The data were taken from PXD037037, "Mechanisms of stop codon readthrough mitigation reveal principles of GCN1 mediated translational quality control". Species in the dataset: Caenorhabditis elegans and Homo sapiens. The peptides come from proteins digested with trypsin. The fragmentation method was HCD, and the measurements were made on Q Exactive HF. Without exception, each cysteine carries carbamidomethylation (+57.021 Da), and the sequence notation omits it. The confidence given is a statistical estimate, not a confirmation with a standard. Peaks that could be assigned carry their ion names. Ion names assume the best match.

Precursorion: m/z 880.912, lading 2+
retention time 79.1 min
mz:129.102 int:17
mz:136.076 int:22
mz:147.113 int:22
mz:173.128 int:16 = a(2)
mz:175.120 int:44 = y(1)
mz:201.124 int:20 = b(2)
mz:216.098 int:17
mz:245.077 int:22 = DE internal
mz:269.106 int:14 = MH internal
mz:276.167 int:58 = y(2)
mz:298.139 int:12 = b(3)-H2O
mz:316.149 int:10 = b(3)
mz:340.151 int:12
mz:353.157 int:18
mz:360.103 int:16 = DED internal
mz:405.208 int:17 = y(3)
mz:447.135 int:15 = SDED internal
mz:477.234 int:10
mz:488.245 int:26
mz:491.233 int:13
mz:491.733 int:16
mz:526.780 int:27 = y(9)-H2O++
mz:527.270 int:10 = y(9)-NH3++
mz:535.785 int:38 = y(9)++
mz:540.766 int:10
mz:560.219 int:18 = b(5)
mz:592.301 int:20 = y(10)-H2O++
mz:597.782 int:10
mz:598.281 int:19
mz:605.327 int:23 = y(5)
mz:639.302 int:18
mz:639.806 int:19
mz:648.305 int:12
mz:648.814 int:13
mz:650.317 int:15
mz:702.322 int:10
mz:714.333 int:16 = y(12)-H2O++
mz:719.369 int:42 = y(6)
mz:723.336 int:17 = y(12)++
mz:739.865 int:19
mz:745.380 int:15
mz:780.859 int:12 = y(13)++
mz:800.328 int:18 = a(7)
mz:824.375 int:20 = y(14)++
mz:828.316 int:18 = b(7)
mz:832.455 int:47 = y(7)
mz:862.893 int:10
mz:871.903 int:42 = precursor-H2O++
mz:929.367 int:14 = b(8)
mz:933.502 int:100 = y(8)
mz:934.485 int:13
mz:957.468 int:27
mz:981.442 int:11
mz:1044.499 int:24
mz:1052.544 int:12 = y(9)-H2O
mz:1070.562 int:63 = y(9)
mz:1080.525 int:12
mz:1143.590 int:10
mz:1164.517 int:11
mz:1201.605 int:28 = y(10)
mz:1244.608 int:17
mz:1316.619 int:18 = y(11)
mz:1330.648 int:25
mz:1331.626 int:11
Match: LSDEDMHTLNSIETR, confident
Chemical formula: C71H117N21O29S
Cleavages seen: 13 of 14
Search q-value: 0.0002
Source protein: NADP-dependent oxidoreductase domain-containing protein (exc-15, Q22352)
Order not shown by the fragments: S11-I12